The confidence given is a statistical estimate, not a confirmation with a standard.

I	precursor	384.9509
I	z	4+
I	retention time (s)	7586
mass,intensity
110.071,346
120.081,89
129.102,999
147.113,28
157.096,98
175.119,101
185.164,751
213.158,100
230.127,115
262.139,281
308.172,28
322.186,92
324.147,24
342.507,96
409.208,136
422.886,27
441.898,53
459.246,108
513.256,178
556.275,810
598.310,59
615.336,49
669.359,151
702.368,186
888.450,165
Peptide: GVGGAGLHWSGVHFR (very high)
Formula: C70H101N23O17
Calculated monoisotopic mass: 1535.7746 Da
Precursor mass error: -0.1 ppm
Taxon: Pseudomonas putida
Neutral mass: 1535.774 Da
Order not fixed by the main ion series: G1-V2, G6-L7, G11-V12
Interpreted peaks:
175.119: y1 +R
322.186: y2 +F
459.246: y3 +H
230.127: y3^2
615.336: y5 +GV
308.172: y5^2
702.368: y6 +S
888.450: y7 +W
513.256: y8^2 +H
342.507: y8^3
598.310: y10^2 +GL
422.886: y11^3 +A
441.898: y12^3 +G
157.096: b2 +GV
409.208: b9-H2O^2
129.102: a2
324.147: internal HW
110.071: immonium H
120.081: immonium F

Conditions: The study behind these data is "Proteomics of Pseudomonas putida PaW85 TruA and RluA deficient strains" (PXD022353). The biological material was derived from Pseudomonas putida KT2440. Sample conditions: strain: PaW85 (KT2440 isogenic); material: whole cells; genotype: rluA deletion; medium: M9 glucose + casamino acids; time: mid-log phase. Digestion: trypsin. Spectrometer: LTQ Orbitrap XL.